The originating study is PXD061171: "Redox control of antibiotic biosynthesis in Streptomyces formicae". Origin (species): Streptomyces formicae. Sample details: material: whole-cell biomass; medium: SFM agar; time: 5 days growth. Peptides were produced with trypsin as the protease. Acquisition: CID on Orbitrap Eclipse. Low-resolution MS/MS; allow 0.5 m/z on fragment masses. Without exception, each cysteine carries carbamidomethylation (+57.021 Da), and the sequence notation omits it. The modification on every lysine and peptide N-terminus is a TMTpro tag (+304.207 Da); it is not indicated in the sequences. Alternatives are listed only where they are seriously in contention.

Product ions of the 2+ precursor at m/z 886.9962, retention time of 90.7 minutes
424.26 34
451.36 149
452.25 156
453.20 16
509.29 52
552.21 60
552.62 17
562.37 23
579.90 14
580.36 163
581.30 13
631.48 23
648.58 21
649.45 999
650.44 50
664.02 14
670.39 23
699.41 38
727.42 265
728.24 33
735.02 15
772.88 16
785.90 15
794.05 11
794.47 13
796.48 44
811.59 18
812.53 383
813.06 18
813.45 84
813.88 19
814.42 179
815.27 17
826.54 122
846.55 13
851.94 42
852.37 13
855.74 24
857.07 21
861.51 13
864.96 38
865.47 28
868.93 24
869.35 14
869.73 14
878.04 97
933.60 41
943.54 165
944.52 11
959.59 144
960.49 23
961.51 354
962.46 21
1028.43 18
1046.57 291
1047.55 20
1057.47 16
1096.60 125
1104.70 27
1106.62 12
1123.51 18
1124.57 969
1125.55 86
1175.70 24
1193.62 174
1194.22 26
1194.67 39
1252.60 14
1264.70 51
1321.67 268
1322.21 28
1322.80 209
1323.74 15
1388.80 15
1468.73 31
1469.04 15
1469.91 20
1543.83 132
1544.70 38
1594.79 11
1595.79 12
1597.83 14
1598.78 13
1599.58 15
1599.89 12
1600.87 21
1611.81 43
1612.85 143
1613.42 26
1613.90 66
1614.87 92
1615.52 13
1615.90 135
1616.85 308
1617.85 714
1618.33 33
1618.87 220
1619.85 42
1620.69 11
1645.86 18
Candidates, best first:
1) FGAFSFYPTK, near certain, 99%
Error: -0.9 ppm
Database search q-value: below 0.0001
Protein match: Aminotransferase, DegT family (KY5_6967c, A0A291QKK9)
Position in protein: 513-522
Organism: Streptomyces formicae
Order not shown by the fragments: P8-T9
Assigned peaks: 424.26 = a1; 451.36 = y1; 452.25 = b1; 453.20 = b1 isotope; 509.29 = b2; 562.37 = b3-H2O; 580.36 = b3; 581.30 = b3 isotope; 631.48 = y3-H2O; 649.45 = y3; 650.44 = y3 isotope; 699.41 = a4; 727.42 = b4; 728.24 = b4 isotope; 796.48 = b5-H2O; 812.53 = y4; 814.42 = b5; 815.27 = b5 isotope; 878.04 = precursor-H2O++; 933.60 = a6; 943.54 = b6-H2O; 944.52 = b6-H2O isotope; 959.59 = y5; 960.49 = y5 isotope; 961.51 = b6; 962.46 = b6 isotope; 1046.57 = y6; 1047.55 = y6 isotope; 1096.60 = a7; 1124.57 = b7; 1125.55 = b7 isotope; 1175.70 = y7-H2O; 1193.62 = y7; 1264.70 = y8; 1321.67 = y9